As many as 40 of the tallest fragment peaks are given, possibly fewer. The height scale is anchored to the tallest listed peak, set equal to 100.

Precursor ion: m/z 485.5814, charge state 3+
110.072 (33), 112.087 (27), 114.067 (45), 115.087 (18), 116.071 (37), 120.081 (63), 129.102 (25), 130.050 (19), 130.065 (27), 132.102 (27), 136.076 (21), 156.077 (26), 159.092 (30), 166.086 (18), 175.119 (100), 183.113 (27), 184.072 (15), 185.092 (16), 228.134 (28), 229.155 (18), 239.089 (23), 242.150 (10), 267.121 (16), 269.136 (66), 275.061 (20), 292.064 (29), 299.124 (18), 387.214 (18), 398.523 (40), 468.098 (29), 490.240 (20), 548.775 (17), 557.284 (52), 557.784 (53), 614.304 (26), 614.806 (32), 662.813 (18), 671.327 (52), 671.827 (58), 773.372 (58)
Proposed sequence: INNPSRPWWER
Estimated confidence: 99%
Also possible: none in contention
Modifications: none
Elemental formula: C66H95N21O17
Calculated mass: 1453.7215 Da
Precursor error: +0.6 ppm
Backbone bonds with an ion: 6 of 10
Precursor neutral mass: 1453.722 Da
Termini: one end was not made by the enzyme
Stretches of unproven order: P4-R6, P7-W8, W9-E10
Annotated peaks: 112.087: immonium R-NH3, 159.092: immonium W, 175.119: y1+, 228.134: b2+, 490.240: y3+, 548.775: y8-NH3++, 557.284: y8++, 557.784: y8++ isotope, 614.304: y9++, 614.806: y9++ isotope, 662.813: y10-NH3++, 671.327: y10++, 671.827: y10++ isotope, 773.372: y5+

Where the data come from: The sample is from Rattus norvegicus. Sample details: method: nanoLC-MS/MS, data-dependent acquisition, label-free. Proteins were digested with trypsin.